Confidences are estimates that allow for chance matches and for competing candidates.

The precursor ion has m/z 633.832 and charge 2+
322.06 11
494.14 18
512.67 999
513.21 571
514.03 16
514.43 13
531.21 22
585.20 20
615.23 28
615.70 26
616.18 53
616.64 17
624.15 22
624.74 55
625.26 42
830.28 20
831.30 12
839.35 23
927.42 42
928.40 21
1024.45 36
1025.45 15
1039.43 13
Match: ELPPPSDPSSIK
Assignment confidence: 90%
Elemental formula: C56H91N13O20 | Calculated monoisotopic mass: 1265.6503 Da | Bonds covered: 3 of 11 | Measured neutral mass: 1265.649 Da
Fragment assignments:
322.06 11 b3-H2O
494.14 18 n/a
512.67 999 y10 2+
513.21 571 n/a
514.03 16 n/a
514.43 13 n/a
531.21 22 y5
585.20 20 n/a
615.23 28 n/a
615.70 26 n/a
616.18 53 n/a
616.64 17 n/a
624.15 22 n/a
624.74 55 prec-H2O 2+
625.26 42 n/a
830.28 20 n/a
831.30 12 n/a
839.35 23 n/a
927.42 42 y9
928.40 21 y9 isotope
1024.45 36 y10
1025.45 15 y10 isotope
1039.43 13 n/a

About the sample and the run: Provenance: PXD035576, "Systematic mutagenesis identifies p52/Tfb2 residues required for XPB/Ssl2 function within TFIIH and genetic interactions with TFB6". Sampled organism(s): Saccharomyces cerevisiae. Sample conditions: material: Rad3-protein A immunoprecipitate (TFIIH) from whole-cell extract; medium: CSM minus leucine; extract: IgG pull-down, TEV elution, trypsin digest. The peptides come from proteins digested with trypsin. Acquisition was done on Orbitrap Eclipse. Fragment masses are of low resolution, good to about 0.5 m/z.